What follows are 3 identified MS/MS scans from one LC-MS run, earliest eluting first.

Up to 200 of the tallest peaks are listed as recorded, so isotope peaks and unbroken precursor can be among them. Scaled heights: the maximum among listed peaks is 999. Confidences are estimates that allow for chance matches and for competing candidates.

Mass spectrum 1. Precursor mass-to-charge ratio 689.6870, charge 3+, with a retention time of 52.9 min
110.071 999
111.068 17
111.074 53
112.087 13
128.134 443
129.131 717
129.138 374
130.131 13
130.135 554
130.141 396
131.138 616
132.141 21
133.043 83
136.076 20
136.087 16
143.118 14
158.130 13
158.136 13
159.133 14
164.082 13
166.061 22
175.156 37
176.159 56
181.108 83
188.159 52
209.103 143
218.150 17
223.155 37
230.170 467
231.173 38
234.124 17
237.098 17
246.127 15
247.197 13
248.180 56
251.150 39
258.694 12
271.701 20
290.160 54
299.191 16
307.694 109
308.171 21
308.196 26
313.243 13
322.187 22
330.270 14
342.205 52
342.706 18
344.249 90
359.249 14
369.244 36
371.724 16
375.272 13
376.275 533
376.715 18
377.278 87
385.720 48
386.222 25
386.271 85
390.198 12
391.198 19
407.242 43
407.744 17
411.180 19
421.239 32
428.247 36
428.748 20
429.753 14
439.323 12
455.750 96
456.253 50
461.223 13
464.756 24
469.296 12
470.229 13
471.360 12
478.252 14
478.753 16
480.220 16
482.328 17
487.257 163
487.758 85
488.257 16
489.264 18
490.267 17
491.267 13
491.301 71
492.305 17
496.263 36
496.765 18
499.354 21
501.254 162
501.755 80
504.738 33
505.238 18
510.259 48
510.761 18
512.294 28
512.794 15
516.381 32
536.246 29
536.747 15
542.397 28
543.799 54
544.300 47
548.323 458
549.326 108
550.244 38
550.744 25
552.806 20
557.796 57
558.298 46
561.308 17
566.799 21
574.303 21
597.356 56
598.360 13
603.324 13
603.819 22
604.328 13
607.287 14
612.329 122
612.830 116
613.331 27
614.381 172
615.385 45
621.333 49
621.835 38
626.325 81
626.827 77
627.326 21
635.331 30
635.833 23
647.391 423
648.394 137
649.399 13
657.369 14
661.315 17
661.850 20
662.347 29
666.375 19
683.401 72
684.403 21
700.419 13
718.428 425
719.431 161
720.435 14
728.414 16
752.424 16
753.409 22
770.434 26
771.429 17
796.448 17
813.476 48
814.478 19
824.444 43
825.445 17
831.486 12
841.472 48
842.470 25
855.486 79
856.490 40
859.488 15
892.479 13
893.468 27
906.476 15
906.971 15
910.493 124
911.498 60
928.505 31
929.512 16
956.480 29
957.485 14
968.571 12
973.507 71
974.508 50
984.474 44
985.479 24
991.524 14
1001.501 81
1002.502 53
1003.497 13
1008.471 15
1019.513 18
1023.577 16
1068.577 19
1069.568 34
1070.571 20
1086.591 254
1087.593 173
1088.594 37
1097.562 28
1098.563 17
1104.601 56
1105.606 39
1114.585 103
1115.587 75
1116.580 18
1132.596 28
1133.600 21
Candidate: [TMT6plex]-RLDS[Phospho]SAC[Carbamidomethyl]LHAVGDK[TMT6plex]
Confidence: secure, 98%
Other candidates: -
Assignments: {"110.071": "imm H", "111.074": "imm H 13C", "112.087": "imm R-NH3", "128.134": "reporter", "129.131": "reporter", "129.138": "reporter", "130.131": "reporter", "130.135": "reporter", "130.141": "reporter", "131.138": "reporter", "132.141": "reporter 13C", "133.043": "imm C(cam)", "181.108": "internal HA-CO", "209.103": "internal HA", "223.155": "internal LH-CO", "230.170": "whole tag", "231.173": "whole tag 13C", "251.150": "internal LH", "307.694": "b3^2", "308.171": "internal HAV", "308.196": "b3^2 13C", "322.187": "internal LHA", "342.205": "b4-H3PO4^2", "342.706": "b4-H3PO4^2 13C", "359.249": "y1-NH3", "376.275": "y1", "377.278": "y1 13C", "385.720": "b5-H3PO4^2", "386.222": "b5-H3PO4^2 13C", "386.271": "b1", "411.180": "internal C[Carbamidomethyl]LH", "421.239": "b6-H3PO4^2", "428.247": "y6^2", "428.748": "y6^2 13C", "461.223": "b6-H2O^2", "470.229": "b6^2", "471.360": "a2", "482.328": "b2-NH3", "491.301": "y2", "492.305": "y2 13C", "499.354": "b2", "501.254": "b7-H3PO4^2", "501.755": "b7-H3PO4^2 13C", "548.323": "y3", "549.326": "y3 13C", "550.244": "b7^2", "550.744": "b7^2 13C", "557.796": "b8-H3PO4^2", "558.298": "b8-H3PO4^2 13C", "597.356": "b3-NH3", "598.360": "b3-NH3 13C", "614.381": "b3", "615.385": "b3 13C", "626.325": "b9-H3PO4^2", "626.827": "b9-H3PO4^2 13C", "627.326": "b9-H3PO4^2 13C2", "635.331": "y10-NH3^2", "635.833": "y10-NH3^2 13C", "647.391": "y4", "648.394": "y4 13C", "649.399": "y4 13C2", "661.850": "b10-H3PO4^2", "662.347": "b10-H3PO4^2 13C", "683.401": "b4-H3PO4", "684.403": "b4-H3PO4 13C", "700.419": "y5-H2O", "718.428": "y5", "719.431": "y5 13C", "720.435": "y5 13C2", "770.434": "b5-H3PO4", "841.472": "b6-H3PO4", "842.470": "b6-H3PO4 13C", "855.486": "y6", "856.490": "y6 13C", "968.571": "y7", "1001.501": "b7-H3PO4", "1002.502": "b7-H3PO4 13C", "1003.497": "b7-H3PO4 13C2", "1114.585": "b8-H3PO4", "1115.587": "b8-H3PO4 13C"}

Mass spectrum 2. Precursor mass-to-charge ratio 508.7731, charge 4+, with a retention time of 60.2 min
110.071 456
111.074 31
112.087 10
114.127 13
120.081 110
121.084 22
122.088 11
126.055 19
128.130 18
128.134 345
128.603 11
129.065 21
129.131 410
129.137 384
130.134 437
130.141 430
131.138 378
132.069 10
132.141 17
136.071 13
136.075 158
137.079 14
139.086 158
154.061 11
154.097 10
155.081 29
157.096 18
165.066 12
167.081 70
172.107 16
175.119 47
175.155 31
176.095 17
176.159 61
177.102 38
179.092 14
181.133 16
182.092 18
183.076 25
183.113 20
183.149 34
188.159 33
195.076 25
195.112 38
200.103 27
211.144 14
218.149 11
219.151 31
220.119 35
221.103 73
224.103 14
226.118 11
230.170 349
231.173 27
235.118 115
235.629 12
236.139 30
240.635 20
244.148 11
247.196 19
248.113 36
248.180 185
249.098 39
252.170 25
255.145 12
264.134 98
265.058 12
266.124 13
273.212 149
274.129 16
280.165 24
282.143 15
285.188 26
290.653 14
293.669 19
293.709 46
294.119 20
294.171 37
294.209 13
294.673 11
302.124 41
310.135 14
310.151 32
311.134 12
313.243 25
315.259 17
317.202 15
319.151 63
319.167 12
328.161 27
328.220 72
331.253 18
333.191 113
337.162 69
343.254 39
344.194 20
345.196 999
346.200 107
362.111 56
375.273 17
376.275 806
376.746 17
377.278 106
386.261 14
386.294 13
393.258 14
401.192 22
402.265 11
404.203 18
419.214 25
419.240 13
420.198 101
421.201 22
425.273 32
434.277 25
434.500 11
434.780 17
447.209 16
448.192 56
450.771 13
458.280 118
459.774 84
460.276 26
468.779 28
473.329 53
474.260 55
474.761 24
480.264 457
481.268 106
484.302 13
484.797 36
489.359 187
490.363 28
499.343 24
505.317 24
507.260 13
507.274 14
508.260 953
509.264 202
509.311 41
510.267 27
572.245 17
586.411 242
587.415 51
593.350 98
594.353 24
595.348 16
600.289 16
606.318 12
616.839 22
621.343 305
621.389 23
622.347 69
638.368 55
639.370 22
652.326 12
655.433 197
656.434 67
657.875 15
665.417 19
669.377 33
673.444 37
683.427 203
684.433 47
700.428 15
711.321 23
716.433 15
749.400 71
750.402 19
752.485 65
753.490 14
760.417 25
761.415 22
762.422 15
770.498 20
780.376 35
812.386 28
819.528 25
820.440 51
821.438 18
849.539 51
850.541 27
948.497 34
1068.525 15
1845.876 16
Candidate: [TMT6plex]-DYLQAQHPPS[Phospho]PIK[TMT6plex]
Confidence: secure, 98%
Other candidates: -
Assignments: {"110.071": "imm H", "111.074": "imm H 13C", "128.130": "reporter", "128.134": "reporter", "129.131": "reporter", "129.137": "reporter", "130.134": "reporter", "130.141": "reporter", "131.138": "reporter", "132.141": "reporter 13C", "136.075": "imm Y", "137.079": "imm Y 13C", "172.107": "internal QA-CO", "183.149": "internal PI-CO", "195.112": "internal PP", "200.103": "internal QA", "211.144": "internal PI", "230.170": "whole tag", "231.173": "whole tag 13C", "235.118": "internal HP", "265.058": "internal PS[Phospho]", "266.124": "internal QH", "293.709": "y3^2", "294.209": "y3^2 13C", "317.202": "a1", "328.161": "internal QAQ", "328.220": "y4-H3PO4^2", "337.162": "internal AQH", "345.196": "b1", "346.200": "b1 13C", "362.111": "internal PPS[Phospho]", "376.275": "y1", "376.746": "y5-H3PO4^2", "377.278": "y1 13C", "425.273": "y6-H3PO4^2", "474.260": "y6^2", "474.761": "y6^2 13C", "480.264": "a2", "481.268": "a2 13C", "489.359": "y2", "490.363": "y2 13C", "572.245": "internal PPS[Phospho]PI", "586.411": "y3", "587.415": "y3 13C", "593.350": "a3", "594.353": "a3 13C", "621.343": "b3", "622.347": "b3 13C", "655.433": "y4-H3PO4", "656.434": "y4-H3PO4 13C", "749.400": "b4", "750.402": "b4 13C", "752.485": "y5-H3PO4", "753.490": "y5-H3PO4 13C", "820.440": "b5", "821.438": "b5 13C", "849.539": "y6-H3PO4", "850.541": "y6-H3PO4 13C", "948.497": "b6", "1068.525": "b7-NH3"}

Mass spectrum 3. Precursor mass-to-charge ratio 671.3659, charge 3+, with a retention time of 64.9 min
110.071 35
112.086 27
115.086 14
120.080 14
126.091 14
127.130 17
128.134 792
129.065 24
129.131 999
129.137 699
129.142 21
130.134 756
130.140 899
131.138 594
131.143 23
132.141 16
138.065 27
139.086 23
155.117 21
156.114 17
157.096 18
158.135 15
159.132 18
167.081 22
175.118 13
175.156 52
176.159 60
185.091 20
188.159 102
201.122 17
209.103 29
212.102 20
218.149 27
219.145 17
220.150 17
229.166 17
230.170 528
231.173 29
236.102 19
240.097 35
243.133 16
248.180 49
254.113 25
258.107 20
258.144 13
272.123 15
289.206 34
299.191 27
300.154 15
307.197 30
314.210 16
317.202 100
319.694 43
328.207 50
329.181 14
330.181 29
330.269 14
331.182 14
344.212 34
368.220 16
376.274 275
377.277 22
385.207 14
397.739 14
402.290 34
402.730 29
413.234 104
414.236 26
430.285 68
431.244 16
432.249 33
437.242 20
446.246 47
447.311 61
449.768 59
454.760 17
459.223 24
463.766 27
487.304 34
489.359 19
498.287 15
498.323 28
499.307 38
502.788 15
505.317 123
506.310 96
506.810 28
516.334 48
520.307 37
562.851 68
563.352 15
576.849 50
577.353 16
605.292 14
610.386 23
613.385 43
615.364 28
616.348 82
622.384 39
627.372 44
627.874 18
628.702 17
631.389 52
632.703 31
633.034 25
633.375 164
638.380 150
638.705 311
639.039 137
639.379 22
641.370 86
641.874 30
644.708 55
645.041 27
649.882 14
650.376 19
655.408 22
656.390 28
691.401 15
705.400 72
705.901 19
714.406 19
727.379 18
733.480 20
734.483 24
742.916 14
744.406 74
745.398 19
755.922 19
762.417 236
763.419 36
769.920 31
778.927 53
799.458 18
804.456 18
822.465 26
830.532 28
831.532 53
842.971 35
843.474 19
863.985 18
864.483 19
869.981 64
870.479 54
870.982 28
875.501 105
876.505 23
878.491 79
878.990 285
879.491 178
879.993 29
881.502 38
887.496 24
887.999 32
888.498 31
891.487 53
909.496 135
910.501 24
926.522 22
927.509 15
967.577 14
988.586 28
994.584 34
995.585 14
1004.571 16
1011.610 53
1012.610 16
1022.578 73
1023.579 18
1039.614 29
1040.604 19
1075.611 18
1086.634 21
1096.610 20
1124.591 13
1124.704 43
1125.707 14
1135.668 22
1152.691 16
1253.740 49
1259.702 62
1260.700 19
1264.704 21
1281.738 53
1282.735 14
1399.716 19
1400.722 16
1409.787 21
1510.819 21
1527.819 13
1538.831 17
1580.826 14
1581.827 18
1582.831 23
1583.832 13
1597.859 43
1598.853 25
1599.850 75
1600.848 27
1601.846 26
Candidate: [TMT6plex]-SLS[Phospho]RPSSLIEQEK[TMT6plex]
Confidence: probable, 95%
Other candidates: -
Assignments: {"112.086": "imm R-NH3", "127.130": "reporter", "128.134": "reporter", "129.131": "reporter", "129.137": "reporter", "129.142": "reporter", "130.134": "reporter", "130.140": "reporter", "131.138": "reporter", "131.143": "reporter", "132.141": "reporter 13C", "230.170": "whole tag", "231.173": "whole tag 13C", "254.113": "internal PSS-H2O", "272.123": "internal PSS", "289.206": "a1", "317.202": "b1", "328.207": "b4-H3PO4^2", "376.274": "y1", "377.277": "y1 13C", "385.207": "internal PSSL", "402.290": "a2", "430.285": "b2", "463.766": "b7-H3PO4^2", "487.304": "y2-H2O", "498.287": "internal PSSLI", "499.307": "b3-H3PO4", "505.317": "y2", "520.307": "b8-H3PO4^2", "576.849": "b9-H3PO4^2", "577.353": "b9-H3PO4^2 13C", "615.364": "y3-H2O", "616.348": "y3-NH3", "633.375": "y3", "638.705": "prec-H3PO4^3", "639.039": "prec-H3PO4^3 13C", "639.379": "prec-H3PO4^3 13C2", "641.370": "b10-H3PO4^2", "641.874": "b10-H3PO4^2 13C", "655.408": "b4-H3PO4", "705.400": "b11-H3PO4^2", "705.901": "b11-H3PO4^2 13C", "742.916": "y11-H3PO4^2", "744.406": "y4-H2O", "762.417": "y4", "763.419": "y4 13C", "769.920": "b12-H3PO4^2", "799.458": "y12-H3PO4^2", "875.501": "y5", "876.505": "y5 13C", "926.522": "b7-H3PO4", "988.586": "y6", "1039.614": "b8-H3PO4", "1075.611": "y7", "1152.691": "b9-H3PO4", "1259.702": "y9", "1260.700": "y9 13C", "1281.738": "b10-H3PO4", "1282.735": "b10-H3PO4 13C", "1409.787": "b11-H3PO4", "1538.831": "b12-H3PO4"}

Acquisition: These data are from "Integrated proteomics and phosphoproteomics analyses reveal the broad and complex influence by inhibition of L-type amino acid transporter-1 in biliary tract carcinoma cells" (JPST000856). The analysed material came from Homo sapiens. Experimental condition: strain: KKU-100; material: biliary tract cancer cells; extract: IMAC phosphopeptide enrichment. Digestion of the proteins employed trypsin. Spectra were acquired on Q Exactive.